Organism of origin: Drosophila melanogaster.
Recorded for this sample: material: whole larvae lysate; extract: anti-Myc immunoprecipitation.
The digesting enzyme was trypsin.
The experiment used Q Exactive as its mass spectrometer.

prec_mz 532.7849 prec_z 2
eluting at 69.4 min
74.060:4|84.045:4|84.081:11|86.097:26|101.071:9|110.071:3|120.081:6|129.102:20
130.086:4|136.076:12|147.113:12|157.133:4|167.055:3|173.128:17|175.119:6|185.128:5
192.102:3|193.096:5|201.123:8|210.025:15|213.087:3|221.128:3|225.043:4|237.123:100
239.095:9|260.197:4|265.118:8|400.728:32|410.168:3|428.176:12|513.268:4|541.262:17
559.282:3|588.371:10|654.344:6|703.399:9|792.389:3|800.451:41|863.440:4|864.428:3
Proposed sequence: TYPDSQIIK
Confidence in the match: very high, 99%
Source protein: Terribly reduced optic lobes, isoform BD (trol, A0ACD4DAU3); Position in protein: 1342-1350; Protein's organism: Drosophila melanogaster; Precursor neutral mass: 1063.555 Da
What each peak is:
| m/z | ion |
|---|---|
| 74.060 | a1 |
| 84.045 | Q-17 immonium |
| 84.081 | K-17 immonium |
| 86.097 | L/I immonium |
| 101.071 | Q immonium |
| 129.102 | y1-18 |
| 130.086 | y1-17 |
| 136.076 | Y immonium |
| 147.113 | y1 |
| 213.087 | int(PD) |
| 237.123 | a2 |
| 260.197 | y2 |
| 265.118 | b2 |
| 400.728 | y7(2+) |
| 428.176 | int(PDSQ) |
| 541.262 | int(PDSQI) |
| 588.371 | y5 |
| 654.344 | int(PDSQII) |
| 703.399 | y6 |
| 800.451 | y7 |